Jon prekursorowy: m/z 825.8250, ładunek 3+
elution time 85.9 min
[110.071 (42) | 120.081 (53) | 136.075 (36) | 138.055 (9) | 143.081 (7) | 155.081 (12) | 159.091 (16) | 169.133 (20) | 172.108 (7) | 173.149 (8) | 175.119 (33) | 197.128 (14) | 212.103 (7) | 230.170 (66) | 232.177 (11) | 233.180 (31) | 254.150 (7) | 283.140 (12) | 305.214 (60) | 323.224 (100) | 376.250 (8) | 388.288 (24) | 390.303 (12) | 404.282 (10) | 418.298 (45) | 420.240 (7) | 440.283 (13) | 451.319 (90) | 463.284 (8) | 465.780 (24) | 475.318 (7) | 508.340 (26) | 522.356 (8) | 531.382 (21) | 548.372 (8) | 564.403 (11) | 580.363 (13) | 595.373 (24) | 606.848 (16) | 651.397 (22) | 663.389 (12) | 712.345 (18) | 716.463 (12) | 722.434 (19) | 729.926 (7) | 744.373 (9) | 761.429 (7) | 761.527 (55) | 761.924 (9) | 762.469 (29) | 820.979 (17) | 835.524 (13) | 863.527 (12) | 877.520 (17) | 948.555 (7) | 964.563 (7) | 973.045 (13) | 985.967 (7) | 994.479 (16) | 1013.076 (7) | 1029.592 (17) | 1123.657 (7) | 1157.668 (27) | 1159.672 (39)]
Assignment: (tmtpro)-LLGQFSEK(tmtpro)ELAAEK(tmtpro) 0.99
Molecular formula: C94[13C]21H190N20[15N]6O32 | Calculated monoisotopic mass: 2474.4566 Da | Mass error: -1.4 ppm | Explained intensity: 34% | Cleavages seen: 10 of 13 | Protein match: Biliverdin reductase A (BLVRA, P53004) | Taxon: Homo sapiens | Order not fixed by the main ion series: G3-Q4, S6-K8
Peak labels: y1 451.319 | y2 580.363 | y3 651.397 | y4 722.434 | y5 835.524 | y6 964.563 | y12(2+) 973.045 | y13(2+) 1029.592 | b1 418.298 | b2 531.382 | b4 716.463 | b5 863.527 | b9(2+) 820.979 | b10(2+) 877.520 | b12(2+) 948.555 | b13(2+) 1013.076 | a1 390.303 | immonium F 120.081 | tag ion 305.214

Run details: Sample species: Homo sapiens. Peptides were produced with trypsin as the protease. Acquisition details: instrument Orbitrap Exploris 480, fragmentation HCD.